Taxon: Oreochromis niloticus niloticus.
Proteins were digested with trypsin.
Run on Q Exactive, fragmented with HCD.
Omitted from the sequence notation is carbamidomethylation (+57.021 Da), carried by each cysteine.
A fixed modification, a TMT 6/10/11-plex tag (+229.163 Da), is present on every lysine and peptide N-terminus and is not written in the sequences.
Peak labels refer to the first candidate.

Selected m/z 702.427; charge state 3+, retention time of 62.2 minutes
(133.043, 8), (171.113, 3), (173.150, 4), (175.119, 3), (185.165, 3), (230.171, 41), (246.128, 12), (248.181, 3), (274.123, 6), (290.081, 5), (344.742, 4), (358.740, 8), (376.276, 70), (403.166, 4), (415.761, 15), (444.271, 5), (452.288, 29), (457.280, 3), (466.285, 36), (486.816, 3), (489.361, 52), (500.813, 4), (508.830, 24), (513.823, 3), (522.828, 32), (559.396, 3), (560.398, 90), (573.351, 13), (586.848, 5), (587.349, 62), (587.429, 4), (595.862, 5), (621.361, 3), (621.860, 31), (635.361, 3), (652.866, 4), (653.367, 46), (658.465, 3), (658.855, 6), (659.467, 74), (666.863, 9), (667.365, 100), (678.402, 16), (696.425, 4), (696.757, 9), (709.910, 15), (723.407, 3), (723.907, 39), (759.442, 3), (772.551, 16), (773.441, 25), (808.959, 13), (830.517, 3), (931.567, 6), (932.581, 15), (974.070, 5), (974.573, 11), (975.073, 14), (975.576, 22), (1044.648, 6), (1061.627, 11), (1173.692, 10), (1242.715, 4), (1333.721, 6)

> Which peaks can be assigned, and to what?
376.276 is y1 | 489.361 is y2 | 560.398 is y3 | 659.467 is y4 | 772.551 is y5 | 932.581 is y6 | 1061.627 is y7 | 587.429 is b1 | 358.740 is b2^2+ | 830.517 is b3 | 415.761 is b3^2+ | 931.567 is b4 | 466.285 is b4^2+ | 1044.648 is b5 | 522.828 is b5^2+ | 1173.692 is b6 | 587.349 is b6^2+ | 1333.721 is b7 | 667.365 is b7^2+ | 723.907 is b8^2+ | 773.441 is b9^2+ | 808.959 is b10^2+ | 457.280 is b4-H2O^2+ | 513.823 is b5-H2O^2+ | 658.855 is b7-NH3^2+ | 696.425 is p-H2O^3+ | 696.757 is p-NH3^3+ | 171.113 is int VA | 246.128 is int CI-CO | 274.123 is int CI | 290.081 is int EC | 403.166 is int LEC | 133.043 is immonium C(cam) | 230.171 is tag ion

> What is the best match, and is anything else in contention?
KENTLECIVAIK
Match confidence: very strong, 99%
Not ruled out: none

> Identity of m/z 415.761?
The peak at m/z 415.761 is b3^2+: the first 3 residues (KEN), charge 2+.